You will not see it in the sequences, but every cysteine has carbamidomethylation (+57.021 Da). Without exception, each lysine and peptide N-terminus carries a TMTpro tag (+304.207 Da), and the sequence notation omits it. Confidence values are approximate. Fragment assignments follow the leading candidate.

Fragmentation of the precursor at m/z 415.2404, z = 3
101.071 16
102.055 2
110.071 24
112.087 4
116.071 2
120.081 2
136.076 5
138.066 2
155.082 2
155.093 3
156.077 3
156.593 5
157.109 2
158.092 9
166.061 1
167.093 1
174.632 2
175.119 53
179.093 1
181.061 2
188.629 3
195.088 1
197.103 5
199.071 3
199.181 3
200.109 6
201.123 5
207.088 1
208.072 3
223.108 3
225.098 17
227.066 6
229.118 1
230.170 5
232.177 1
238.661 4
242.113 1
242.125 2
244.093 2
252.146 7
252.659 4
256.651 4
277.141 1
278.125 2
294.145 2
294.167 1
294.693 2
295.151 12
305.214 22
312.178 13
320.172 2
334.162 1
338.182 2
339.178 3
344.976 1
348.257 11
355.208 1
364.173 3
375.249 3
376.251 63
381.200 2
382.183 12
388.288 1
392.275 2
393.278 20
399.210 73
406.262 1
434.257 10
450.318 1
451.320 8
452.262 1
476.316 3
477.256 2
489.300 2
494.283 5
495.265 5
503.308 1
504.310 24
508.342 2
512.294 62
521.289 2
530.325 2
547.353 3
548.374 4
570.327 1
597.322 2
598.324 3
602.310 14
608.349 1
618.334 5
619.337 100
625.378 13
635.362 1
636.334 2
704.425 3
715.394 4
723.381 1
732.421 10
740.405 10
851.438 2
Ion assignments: 175.119 (y1 +R), 312.178 (y2 +H), 156.593 (y2^2+), 399.210 (y3 +S), 200.109 (y3^2+), 512.294 (y4 +L), 256.651 (y4^2+), 625.378 (y5 +L), 740.405 (y6 +D), 376.251 (b1 +A), 504.310 (b2 +Q), 619.337 (b3 +D), 732.421 (b4 +L), 157.109 (y1-18), 158.092 (y1-17), 294.167 (y2-18), 295.151 (y2-17), 381.200 (y3-18), 382.183 (y3-17), 494.283 (y4-18), 495.265 (y4-17), 608.349 (y5-17), 723.381 (y6-17), 851.438 (y7-17), 602.310 (b3-17), 715.394 (b4-17), 348.257 (a1), 476.316 (a2), 704.425 (a4), 197.103 (SH-28 internal), 201.123 (LS internal), 207.088 (SH-18 internal), 225.098 (SH internal), 229.118 (DL internal), 244.093 (QD internal), 320.172 (LSH-18 internal), 338.182 (LSH internal), 101.071 (immonium Q), 110.071 (immonium H), 112.087 (immonium R-17), 305.214 (whole tag)
Proposed peptide: AQDLLSHR
Confidence: almost certain
Close rivals: none in contention
Elemental formula: C47[13C]7H91N15[15N]2O16
Precursor error: -0.9 ppm
Cleavages seen: 7 of 7
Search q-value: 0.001
Protein match: Zinc finger CCCH domain-containing protein 13 (Zc3h13, E9Q784)
Protein positions: 1010-1017
Protein's organism: Mus musculus
Measured neutral mass: 1242.699 Da

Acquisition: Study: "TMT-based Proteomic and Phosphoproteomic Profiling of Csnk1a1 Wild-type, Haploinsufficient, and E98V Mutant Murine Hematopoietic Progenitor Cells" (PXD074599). The sample material stems from Mus musculus. Sample conditions: material: hematopoietic progenitor cells; extract: total proteome; mixed genotypes: Csnk1a1 wild type, heterozygous floxed, haploinsufficient, E98V mutant; fraction: 28. Peptides were generated by digestion with trypsin. Fragmentation: HCD; instrument: Orbitrap Exploris 480.